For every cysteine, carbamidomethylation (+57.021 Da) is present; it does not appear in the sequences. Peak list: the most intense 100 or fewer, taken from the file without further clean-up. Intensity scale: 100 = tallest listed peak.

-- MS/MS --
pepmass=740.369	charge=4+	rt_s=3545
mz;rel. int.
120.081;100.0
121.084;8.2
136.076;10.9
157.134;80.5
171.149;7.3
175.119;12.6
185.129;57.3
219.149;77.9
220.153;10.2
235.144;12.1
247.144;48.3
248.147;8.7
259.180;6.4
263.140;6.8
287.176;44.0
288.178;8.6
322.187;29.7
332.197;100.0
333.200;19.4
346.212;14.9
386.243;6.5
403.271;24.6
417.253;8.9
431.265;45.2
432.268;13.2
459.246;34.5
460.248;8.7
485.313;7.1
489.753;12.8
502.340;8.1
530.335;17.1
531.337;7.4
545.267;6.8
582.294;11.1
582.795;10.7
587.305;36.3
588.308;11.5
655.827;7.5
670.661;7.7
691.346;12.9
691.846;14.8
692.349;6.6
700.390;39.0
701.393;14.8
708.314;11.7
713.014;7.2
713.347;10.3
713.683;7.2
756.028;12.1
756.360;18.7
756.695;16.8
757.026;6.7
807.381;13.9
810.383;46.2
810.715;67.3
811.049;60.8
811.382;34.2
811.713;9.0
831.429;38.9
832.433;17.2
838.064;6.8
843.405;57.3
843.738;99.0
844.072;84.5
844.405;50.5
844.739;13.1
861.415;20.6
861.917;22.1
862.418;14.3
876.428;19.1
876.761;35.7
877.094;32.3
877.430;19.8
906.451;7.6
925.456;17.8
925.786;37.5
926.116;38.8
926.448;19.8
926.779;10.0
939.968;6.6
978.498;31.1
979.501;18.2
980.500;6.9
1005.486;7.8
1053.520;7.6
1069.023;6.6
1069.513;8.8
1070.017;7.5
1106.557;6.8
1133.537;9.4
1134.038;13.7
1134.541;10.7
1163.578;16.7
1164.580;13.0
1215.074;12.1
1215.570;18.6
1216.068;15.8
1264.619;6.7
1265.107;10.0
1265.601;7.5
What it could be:
* ALFVVYEQMRPQDAFGQFMLQHFR: 0.99
Matched intensity: 90%; Protein's organism: Homo sapiens; Neutral mass: 2957.447 Da
Annotation: 175.119 y1; 322.187 y2; 459.246 y3; 587.305 y4; 700.390 y5; 831.429 y6; 978.498 y7; 489.753 y7(2+); 1106.557 y8; 1163.578 y9; 582.294 y9(2+); 655.827 y10(2+); 691.346 y11(2+); 861.415 y14(2+); 1069.023 y17(2+); 713.014 y17(3+); 1133.537 y18(2+); 756.028 y18(3+); 1215.074 y19(2+); 810.383 y19(3+); 843.405 y20(3+); 876.428 y21(3+); 925.456 y22(3+); 185.129 b2; 332.197 b3; 431.265 b4; 530.335 b5; 545.267 y8-NH3(2+); 157.134 a2; 403.271 a4; 502.340 a5; 219.149 int(FV-CO); 235.144 int(VY-CO); 247.144 int(FV); 263.140 int(VY); 346.212 int(FVV); 120.081 immonium F; 136.076 immonium Y; 121.084 immonium F M+1; 220.153 int(FV-CO) M+1; 248.147 int(FV) M+1; 333.200 b3 M+1; 432.268 b4 M+1; 460.248 y3 M+1; 531.337 b5 M+1; 582.795 y9(2+) M+1; 588.308 y4 M+1; 691.846 y11(2+) M+1; 692.349 y11(2+) M+2; 701.393 y5 M+1; 713.347 y17(3+) M+1; 713.683 y17(3+) M+2; 756.360 y18(3+) M+1; 756.695 y18(3+) M+2; 757.026 y18(3+) M+3; 810.715 y19(3+) M+1; 811.049 y19(3+) M+2; 811.382 y19(3+) M+3; 832.433 y6 M+1; 843.738 y20(3+) M+1; 844.072 y20(3+) M+2; 844.405 y20(3+) M+3; 861.917 y14(2+) M+1; 862.418 y14(2+) M+2; 876.761 y21(3+) M+1; 877.094 y21(3+) M+2; 877.430 y21(3+) M+3; 925.786 y22(3+) M+1; 926.116 y22(3+) M+2; 926.448 y22(3+) M+3; 979.501 y7 M+1; 980.500 y7 M+2; 1134.038 y18(2+) M+1; 1134.541 y18(2+) M+2; 1164.580 y9 M+1; 1215.570 y19(2+) M+1; 1216.068 y19(2+) M+2

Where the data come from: Organism of origin: Homo sapiens. Ions fragmented via HCD.